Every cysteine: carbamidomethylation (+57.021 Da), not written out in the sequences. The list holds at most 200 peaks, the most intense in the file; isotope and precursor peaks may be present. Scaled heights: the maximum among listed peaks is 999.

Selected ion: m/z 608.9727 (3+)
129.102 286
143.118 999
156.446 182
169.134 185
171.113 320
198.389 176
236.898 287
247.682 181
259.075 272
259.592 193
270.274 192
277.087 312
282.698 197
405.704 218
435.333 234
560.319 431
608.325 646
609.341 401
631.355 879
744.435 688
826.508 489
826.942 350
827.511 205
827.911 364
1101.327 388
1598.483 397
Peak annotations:
* 560.319 = y5
* 631.355 = y6
* 744.435 = y7
* 827.911 = y15++
* 171.113 = b2
* 129.102 = y1-H2O
* 143.118 = a2
Peptide call: AVAFM(ox)MDDALLAGERAK
Estimated confidence: 50%
Not ruled out: AVAFMM(ox)DDALLAGERAK (40%)

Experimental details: This one is from Salmonella enterica subsp. enterica serovar Typhimurium str. 14028S. Experimental condition: strain: 14028s (NCTC 12023); genotype: wild type; material: whole cell lysate; treatment: growth temperature 20 °C; medium: LB medium. Digestion was done with trypsin. These spectra were measured on Q Exactive.